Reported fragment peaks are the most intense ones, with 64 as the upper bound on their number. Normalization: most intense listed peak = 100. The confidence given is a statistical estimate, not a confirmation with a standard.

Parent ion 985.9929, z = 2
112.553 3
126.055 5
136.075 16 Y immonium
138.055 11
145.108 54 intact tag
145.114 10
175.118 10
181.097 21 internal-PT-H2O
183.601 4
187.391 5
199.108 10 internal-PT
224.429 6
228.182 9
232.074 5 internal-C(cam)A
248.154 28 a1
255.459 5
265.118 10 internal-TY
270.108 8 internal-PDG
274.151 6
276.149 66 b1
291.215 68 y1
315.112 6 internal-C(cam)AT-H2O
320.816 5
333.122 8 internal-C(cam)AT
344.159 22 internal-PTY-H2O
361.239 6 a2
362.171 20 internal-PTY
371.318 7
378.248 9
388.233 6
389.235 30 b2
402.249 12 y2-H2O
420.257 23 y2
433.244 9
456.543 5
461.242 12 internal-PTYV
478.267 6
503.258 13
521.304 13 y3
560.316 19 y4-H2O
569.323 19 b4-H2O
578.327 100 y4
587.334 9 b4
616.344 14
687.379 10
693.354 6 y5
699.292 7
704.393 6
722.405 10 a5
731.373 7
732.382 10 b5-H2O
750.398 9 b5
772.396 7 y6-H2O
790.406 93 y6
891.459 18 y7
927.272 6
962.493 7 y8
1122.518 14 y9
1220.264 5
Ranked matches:
#1 (itraq4)-MLPTYVC(cam)ATPDGTEK(itraq4) [0.99]
Mods: an iTRAQ 4-plex tag on the N-terminus, carbamidomethylation on C7 and an iTRAQ 4-plex tag on K15
Theoretical neutral mass: 1969.9733 Da
Precursor mass error: -1.0 ppm
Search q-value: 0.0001
Protein match: Hexokinase-2 (Hk2, O08528)
Protein positions: 511-525
Taxon: Mus musculus
Neutral mass: 1969.971 Da
Residues whose order the peaks leave open: P3-T4

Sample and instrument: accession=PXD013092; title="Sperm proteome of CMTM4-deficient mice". This one is from Mus musculus. Digestion enzyme: trypsin. Run on Q Exactive.